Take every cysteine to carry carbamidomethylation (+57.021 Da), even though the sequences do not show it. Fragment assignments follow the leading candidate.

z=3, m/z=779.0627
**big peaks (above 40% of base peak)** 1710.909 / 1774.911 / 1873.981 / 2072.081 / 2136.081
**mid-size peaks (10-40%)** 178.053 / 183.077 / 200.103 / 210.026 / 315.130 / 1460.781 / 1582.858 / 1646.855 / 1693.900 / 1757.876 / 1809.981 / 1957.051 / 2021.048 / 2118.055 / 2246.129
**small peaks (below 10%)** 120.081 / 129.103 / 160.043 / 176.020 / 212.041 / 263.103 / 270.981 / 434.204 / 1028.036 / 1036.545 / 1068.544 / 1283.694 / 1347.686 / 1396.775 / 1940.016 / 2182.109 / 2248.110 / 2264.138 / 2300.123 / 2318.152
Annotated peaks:
mz,ion
1347.686,y11
1460.781,y12
1646.855,y13
1774.911,y14
1873.981,y15
2021.048,y16
2136.081,y17
1068.544,y17^2+
2264.138,y18
200.103,b2
315.130,b3
2246.129,b18
1283.694,y11-CH4SO
1396.775,y12-CH4SO
1582.858,y13-CH4SO
1710.909,y14-CH4SO
1757.876,y14-NH3
1809.981,y15-CH4SO
1957.051,y16-CH4SO
2072.081,y17-CH4SO
2118.055,y17-H2O
1036.545,y17-CH4SO^2+
183.077,b2-NH3
263.103,int. DF
120.081,Imm-F
Putative IDs:
1. AQDFVQWLM(+15.99)NTKRNRNNIA (secure)
Mods: oxidation on M9; Cleavages seen: 9 of 18; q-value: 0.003; Species: Homo sapiens

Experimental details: Sample organism: Homo sapiens. Experimental condition: strain: hGLU-Venus ileal organoid line; material: FACS-sorted cells from ileal organoids; genotype: Venus knock-in at proglucagon locus; extract: peptide extract (acetonitrile precipitation, SPE, reduced and alkylated). The workflow contained no protease digestion step. Source instrument: Q Exactive.